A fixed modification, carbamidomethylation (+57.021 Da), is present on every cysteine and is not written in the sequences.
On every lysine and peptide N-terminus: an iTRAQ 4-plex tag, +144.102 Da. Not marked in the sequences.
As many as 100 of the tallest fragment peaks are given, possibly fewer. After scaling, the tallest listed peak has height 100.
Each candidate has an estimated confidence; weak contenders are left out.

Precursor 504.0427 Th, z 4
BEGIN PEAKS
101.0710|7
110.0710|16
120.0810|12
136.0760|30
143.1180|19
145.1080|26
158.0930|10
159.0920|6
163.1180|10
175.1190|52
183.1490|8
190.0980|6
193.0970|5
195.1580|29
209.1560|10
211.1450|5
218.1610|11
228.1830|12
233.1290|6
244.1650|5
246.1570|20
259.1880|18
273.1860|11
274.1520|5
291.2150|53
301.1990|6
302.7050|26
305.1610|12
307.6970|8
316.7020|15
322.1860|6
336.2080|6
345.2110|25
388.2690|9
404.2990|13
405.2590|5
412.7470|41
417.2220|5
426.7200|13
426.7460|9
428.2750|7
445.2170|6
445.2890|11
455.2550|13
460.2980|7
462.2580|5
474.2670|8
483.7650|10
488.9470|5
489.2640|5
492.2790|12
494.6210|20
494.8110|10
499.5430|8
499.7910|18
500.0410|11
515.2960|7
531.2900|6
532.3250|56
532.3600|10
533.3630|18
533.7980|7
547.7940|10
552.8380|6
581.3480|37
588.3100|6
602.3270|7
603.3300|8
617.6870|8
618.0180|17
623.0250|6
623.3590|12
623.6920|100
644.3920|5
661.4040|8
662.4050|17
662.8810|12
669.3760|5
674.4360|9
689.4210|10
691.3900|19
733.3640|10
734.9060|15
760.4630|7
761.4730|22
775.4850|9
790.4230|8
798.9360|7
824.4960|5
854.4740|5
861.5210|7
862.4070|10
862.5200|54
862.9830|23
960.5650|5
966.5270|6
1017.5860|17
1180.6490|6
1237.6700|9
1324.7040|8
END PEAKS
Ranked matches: none found
Neutral mass: 2012.142 Da

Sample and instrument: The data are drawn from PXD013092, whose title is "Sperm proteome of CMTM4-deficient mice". Sample species: Mus musculus. The sample: material: sperm; itraq mix: Cmtm4 knockout and wild type. Enzymatic digestion was performed using trypsin. Acquisition was done on Q Exactive.